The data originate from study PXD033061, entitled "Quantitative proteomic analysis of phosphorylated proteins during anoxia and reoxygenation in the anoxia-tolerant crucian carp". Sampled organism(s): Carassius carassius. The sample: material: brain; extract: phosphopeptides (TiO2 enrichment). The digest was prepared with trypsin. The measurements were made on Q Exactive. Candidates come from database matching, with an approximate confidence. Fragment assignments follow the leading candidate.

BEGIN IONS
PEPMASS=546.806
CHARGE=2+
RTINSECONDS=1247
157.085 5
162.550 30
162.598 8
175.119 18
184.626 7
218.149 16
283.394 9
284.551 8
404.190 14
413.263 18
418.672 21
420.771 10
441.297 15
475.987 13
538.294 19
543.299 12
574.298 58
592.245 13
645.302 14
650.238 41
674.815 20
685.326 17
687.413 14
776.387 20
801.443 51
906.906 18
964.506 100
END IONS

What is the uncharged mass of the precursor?
Take the m/z, subtract 1.00728, multiply what remains by 2, and you get 1091.597 Da.

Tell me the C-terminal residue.
The residue is lysine (K).

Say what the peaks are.
218.15	y2 +AK
801.44	y7
964.51	y8 +Y
776.39	b6
538.29	parent-NH3(2+)

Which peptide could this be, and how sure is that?
KYNLQEVAK
Estimated confidence: firm

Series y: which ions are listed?
y2, y7 and y8.

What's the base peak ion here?
For m/z 964.506, the assignment is y8: the last 8 residues (YNLQEVAK), charge 1+.

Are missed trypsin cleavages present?
Cleavage did not occur after K1; the total is 1.

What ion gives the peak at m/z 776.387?
For m/z 776.387, the assignment is b6: the first 6 residues (KYNLQE), charge 1+.